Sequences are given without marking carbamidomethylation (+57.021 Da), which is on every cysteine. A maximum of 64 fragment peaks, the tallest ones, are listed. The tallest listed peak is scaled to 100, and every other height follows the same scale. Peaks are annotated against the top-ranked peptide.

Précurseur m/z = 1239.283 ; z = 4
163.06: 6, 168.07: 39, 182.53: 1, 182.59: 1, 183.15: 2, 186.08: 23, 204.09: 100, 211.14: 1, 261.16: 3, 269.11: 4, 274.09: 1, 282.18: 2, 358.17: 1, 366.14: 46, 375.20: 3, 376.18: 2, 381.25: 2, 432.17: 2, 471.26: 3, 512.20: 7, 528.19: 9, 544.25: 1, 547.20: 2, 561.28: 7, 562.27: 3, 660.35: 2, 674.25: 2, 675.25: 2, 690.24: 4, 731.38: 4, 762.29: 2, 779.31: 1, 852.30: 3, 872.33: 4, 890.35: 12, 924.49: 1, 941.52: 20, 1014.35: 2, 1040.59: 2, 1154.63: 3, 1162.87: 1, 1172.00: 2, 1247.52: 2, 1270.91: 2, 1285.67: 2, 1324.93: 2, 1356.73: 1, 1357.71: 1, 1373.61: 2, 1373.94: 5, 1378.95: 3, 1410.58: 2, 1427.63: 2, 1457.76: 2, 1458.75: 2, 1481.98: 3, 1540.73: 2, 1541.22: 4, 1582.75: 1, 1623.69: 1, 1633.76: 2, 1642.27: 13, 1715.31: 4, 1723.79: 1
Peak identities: {"y3": 261.16, "y4": 375.20, "y5": 561.28, "y6": 660.35, "y7": 731.38, "y9": 941.52, "y9(2+)": 471.26, "y10": 1040.59, "y11": 1154.63, "y12": 1285.67, "y14": 1457.76, "b2": 269.11, "b3": 432.17, "b4": 547.20, "b5": 675.25, "b6": 762.29, "b7": 890.35, "b10": 1247.52, "b11": 1410.58, "b13": 1623.69, "y4-NH3": 358.17, "y5-NH3": 544.25, "y9-NH3": 924.49, "b7-H2O": 872.33, "oxonium HexNAc-2H2O": 168.07, "oxonium HexNAc-H2O": 186.08, "oxonium HexNAc": 204.09, "oxonium HexHexNAc": 366.14, "oxonium HexHexNAcFuc": 512.20, "oxonium Hex2HexNAc": 528.19, "Y2(3+)": 1162.87, "Y4(3+)": 1270.91, "Y5(3+)": 1324.93, "Y0(2+)": 1540.73, "Y1(2+)": 1642.27, "int PI-CO": 183.15, "int PI": 211.14, "int PIA": 282.18, "int VPIA": 381.25, "y14 isotope": 1458.75, "Y0(2+) isotope": 1541.22}
Candidates:
1) MHYDQSQPPYYNVTAMNVPIAVWNGGK plus an N-glycan near 1874 Da; its composition is open, probability 90%
Measured neutral mass: 4953.103 Da

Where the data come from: The peptides come from proteins digested with trypsin. Ions fragmented via HCD.